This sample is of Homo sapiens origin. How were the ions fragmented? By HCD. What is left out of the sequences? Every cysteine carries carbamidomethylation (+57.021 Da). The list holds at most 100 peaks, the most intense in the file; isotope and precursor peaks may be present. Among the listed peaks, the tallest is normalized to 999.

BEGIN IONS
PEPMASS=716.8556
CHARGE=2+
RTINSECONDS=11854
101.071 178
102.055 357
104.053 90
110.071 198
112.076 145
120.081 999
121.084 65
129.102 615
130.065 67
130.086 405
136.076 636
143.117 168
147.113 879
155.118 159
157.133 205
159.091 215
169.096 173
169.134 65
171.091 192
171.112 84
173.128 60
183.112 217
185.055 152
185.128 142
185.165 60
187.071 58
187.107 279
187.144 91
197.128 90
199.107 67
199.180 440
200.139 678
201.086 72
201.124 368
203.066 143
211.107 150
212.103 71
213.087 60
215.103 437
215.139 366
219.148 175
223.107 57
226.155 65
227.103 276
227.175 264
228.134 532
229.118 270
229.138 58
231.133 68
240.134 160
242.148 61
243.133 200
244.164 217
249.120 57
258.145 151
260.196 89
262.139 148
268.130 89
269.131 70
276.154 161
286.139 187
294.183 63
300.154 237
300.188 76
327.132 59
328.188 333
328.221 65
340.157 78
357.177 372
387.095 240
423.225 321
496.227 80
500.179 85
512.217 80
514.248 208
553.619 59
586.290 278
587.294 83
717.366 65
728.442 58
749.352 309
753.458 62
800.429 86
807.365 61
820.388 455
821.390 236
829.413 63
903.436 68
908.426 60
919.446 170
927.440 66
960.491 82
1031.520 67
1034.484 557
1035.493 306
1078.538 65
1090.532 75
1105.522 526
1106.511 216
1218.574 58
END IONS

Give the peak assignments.
102.055 [Imm-E] | 120.081 [Imm-F] | 121.084 [Imm-F isotope] | 129.102 [y1-H2O] | 130.086 [y1-NH3] | 136.076 [Imm-Y] | 147.113 [y1] | 187.107 [a2] | 215.103 [b2] | 258.145 [y2-H2O] | 276.154 [y2] | 286.139 [int ADV] | 300.154 [int DIA] | 300.188 [a3] | 328.188 [b3] | 357.177 [int ADVA] | 423.225 [y3] | 514.248 [b5] | 586.290 [y4] | 587.294 [y4 isotope] | 749.352 [y5] | 820.388 [y6] | 821.390 [y6 isotope] | 829.413 [b8-H2O] | 1034.484 [y8] | 1035.493 [y8 isotope] | 1105.522 [y9]

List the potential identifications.
  VDIADVAYYFEK (99%)

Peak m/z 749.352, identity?
You are looking at y5 at m/z 749.352, which corresponds to the last 5 residues (YYFEK), charge 1+.

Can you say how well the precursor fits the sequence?
theoretical_mz=716.8534; error=+3.1 ppm.